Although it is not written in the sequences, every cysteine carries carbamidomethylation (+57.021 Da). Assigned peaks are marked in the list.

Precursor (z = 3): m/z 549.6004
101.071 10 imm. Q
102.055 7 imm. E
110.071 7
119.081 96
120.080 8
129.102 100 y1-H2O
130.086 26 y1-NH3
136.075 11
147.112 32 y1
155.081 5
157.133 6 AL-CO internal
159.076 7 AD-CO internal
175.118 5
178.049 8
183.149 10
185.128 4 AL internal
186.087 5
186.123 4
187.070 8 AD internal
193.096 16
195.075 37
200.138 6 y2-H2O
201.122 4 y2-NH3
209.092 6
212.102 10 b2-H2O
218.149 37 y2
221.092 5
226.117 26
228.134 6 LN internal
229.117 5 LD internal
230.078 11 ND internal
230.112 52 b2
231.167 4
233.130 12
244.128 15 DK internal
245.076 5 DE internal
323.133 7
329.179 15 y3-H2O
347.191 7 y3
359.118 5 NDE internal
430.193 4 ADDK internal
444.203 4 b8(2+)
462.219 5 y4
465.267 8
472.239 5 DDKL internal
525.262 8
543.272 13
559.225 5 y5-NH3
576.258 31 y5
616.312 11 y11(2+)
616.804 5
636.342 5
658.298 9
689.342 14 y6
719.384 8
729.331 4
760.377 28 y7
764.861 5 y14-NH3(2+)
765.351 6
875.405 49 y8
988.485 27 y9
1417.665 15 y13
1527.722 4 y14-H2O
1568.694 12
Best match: TQADDKLDALNDEAK
Reliability: secure, 99%
PTMs: none | Monoisotopic mass: 1645.7795 Da | Error: -0.1 ppm | Bond coverage: 11 of 14 | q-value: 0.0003 | Precursor neutral mass: 1645.779 Da | Residues whose order the peaks leave open: T1-Q2, A3-D4, D5-K6

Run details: Enzyme used for proteolysis: trypsin. Data were collected on Q Exactive. Processing: isotope clusters collapsed and converted to charge 1; other peaks left as measured.